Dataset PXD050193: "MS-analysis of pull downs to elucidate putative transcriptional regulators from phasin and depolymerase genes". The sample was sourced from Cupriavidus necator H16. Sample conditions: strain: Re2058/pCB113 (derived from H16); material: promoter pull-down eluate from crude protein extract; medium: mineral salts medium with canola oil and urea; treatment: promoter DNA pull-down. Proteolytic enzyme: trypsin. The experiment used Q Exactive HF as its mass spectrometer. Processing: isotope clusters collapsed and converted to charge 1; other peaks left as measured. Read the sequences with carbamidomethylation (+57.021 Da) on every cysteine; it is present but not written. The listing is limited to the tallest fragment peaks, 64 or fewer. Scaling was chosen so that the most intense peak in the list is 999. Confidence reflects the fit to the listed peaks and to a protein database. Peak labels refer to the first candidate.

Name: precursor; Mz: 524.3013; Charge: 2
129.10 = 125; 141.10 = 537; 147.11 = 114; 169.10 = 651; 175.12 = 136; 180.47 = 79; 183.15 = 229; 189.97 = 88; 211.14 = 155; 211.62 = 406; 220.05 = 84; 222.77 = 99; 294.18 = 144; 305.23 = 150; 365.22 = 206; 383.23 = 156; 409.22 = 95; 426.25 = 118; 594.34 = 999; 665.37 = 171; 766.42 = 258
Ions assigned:
y1 175.12
y4 426.25
y6 594.34
y7 665.37
y8 766.42
b2 169.10
b4 383.23
y4-NH3 409.22
b4-H2O 365.22
a2 141.10
PL-CO internal 183.15
PL internal 211.14
Leading candidate: APLTAPAPPGR (prob. 0.99)
Modified residues: none; Explained intensity: 74%; Bond coverage: 6 of 10; Organism: Cupriavidus necator; Precursor neutral mass: 1046.588 Da; Stretches of unproven order: A1-P2, P6-A7, P8-G10